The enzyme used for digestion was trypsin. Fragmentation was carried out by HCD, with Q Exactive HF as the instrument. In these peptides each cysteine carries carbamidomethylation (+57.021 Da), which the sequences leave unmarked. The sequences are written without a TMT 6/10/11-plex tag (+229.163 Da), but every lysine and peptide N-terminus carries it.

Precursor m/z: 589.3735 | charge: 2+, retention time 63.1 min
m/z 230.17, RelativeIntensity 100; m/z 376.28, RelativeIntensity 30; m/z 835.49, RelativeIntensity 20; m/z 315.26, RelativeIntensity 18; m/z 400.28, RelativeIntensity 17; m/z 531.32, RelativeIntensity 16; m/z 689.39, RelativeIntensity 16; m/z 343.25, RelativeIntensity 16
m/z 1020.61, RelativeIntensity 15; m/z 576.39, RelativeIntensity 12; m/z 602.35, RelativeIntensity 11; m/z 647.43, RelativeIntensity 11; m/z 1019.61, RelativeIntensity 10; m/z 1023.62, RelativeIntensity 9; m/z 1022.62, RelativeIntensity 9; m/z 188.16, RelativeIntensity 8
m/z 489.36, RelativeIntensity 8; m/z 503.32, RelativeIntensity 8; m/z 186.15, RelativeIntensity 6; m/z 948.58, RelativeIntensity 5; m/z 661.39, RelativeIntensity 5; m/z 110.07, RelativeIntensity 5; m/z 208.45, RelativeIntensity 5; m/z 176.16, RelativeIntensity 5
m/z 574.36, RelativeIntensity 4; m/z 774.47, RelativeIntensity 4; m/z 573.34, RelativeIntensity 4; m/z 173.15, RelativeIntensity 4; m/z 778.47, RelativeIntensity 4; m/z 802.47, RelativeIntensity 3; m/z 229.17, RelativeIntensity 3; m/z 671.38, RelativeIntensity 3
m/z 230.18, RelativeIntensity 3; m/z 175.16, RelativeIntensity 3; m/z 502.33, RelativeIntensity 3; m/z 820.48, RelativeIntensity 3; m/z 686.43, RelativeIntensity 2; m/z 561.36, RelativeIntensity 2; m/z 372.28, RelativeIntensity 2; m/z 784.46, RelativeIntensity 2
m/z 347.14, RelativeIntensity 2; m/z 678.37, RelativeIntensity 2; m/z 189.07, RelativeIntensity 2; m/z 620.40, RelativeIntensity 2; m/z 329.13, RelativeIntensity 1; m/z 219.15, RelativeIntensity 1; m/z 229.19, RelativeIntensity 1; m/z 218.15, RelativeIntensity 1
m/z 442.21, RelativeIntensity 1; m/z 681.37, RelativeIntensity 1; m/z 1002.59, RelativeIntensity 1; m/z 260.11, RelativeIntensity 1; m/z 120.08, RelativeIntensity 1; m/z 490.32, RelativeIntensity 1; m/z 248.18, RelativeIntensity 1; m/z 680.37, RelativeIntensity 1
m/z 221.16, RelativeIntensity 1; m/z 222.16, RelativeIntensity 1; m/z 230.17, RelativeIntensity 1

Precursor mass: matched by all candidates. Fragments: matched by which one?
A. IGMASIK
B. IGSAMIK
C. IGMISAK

A
Ion matches (b and y): 12 for A, 9 for B and 8 for C.

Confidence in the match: high
Explained peaks: cleaved tag = 230.17, y1 = 376.28, y6 = 835.49, a1 = 315.26, b2 = 400.28, b3 = 531.32, b5 = 689.39, b1 = 343.25, y3 = 576.39, b4 = 602.35, y4 = 647.43, y2 = 489.36, a3 = 503.32, a5 = 661.39, a4 = 574.36, a6 = 774.47, y5 = 778.47, b6 = 802.47, b5-H2O = 671.38, a2 = 372.28, b6-H2O = 784.46, internal GMAS = 347.14, internal GM = 189.07, internal GMA = 260.11